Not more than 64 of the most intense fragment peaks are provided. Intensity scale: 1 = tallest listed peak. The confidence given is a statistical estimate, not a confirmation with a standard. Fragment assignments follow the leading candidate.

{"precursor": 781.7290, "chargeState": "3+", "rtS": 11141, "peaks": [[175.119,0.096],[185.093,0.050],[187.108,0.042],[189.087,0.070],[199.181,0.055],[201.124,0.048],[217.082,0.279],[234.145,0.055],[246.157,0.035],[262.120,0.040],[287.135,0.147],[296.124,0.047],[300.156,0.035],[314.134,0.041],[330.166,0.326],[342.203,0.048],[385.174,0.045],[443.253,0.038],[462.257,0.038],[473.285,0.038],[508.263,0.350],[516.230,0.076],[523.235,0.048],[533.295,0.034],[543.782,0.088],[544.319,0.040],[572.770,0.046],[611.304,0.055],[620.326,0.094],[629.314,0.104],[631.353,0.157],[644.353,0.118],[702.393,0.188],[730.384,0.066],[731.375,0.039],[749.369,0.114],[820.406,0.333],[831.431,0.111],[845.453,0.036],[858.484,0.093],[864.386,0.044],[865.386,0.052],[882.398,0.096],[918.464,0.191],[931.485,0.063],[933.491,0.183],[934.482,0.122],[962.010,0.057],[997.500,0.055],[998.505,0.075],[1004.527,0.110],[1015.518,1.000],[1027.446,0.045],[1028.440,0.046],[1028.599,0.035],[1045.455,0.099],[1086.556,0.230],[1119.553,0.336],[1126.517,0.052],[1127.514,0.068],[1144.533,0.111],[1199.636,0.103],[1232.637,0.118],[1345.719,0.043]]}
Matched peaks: 175.119 = y1 +R, 246.157 = y2 +A, 473.285 = y4 +NL, 544.319 = y5 +A, 631.353 = y6 +S, 702.393 = y7 +A, 831.431 = y8 +E, 918.464 = y9 +S, 1015.518 = y10 +P, 508.263 = y10(2+), 1086.556 = y11 +A, 543.782 = y11(2+), 1199.636 = y12 +I, 262.120 = b2 +FN, 882.398 = b8, 1045.455 = b9 +Y, 1144.533 = b10 +V, 997.500 = y10-H2O, 864.386 = b8-H2O, 1027.446 = b9-H2O, 1028.440 = b9-NH3, 1126.517 = b10-H2O, 1127.514 = b10-NH3, 185.093 = int PS, 189.087 = int SE-CO, 217.082 = int SE, 296.124 = int PSE-H2O, 314.134 = int PSE, 385.174 = int APSE
Rank 1: FNDGIATYYVIAPSEASANLAR
Match confidence: secure
Modified residues: none
Bonds covered: 14 of 21
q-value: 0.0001
Measured neutral mass: 2342.165 Da

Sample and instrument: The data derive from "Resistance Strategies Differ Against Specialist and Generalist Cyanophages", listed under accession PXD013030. The sample: organism: Synechococcus; treatment: cyanophage infection. Peptides were generated by digestion with trypsin. Precursors were fragmented using HCD; instrument: Q Exactive.